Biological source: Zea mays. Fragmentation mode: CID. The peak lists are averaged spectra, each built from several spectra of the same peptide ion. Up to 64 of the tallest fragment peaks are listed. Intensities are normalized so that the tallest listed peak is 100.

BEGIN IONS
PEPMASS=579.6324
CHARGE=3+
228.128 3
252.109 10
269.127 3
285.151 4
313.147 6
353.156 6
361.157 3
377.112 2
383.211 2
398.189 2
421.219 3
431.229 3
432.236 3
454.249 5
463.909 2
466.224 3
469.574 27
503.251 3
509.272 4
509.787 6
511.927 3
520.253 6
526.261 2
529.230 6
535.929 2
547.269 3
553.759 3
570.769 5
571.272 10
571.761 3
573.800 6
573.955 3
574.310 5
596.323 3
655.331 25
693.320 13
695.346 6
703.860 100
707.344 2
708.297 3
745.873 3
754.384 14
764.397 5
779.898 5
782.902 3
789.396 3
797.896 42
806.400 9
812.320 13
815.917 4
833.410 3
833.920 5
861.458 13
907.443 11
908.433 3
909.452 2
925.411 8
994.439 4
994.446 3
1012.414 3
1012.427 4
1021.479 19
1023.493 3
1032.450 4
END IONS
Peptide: AASTPYERPPAAAAAHR
Probability: 0.99
Theoretical neutral mass: 1735.8754 Da
Residues the ladder does not order: P10-A11, A15-R17
Assignments:
m/z 285.151: AAAA internal
m/z 313.147: b4-H2O
m/z 383.211: y3
m/z 431.229: y9++
m/z 454.249: y4
m/z 503.251: y14+++
m/z 509.272: y10++
m/z 571.272: b11++
m/z 573.800: y11++
m/z 573.955: precursor-NH3+++
m/z 574.310: y11++ isotope
m/z 596.323: y6
m/z 655.331: y12++
m/z 695.346: y13-NH3++
m/z 703.860: y13++
m/z 745.873: y14-NH3++
m/z 754.384: y14++
m/z 764.397: y8
m/z 789.396: y15-NH3++
m/z 797.896: y15++
m/z 833.410: y16++
m/z 833.920: y16++ isotope
m/z 861.458: y9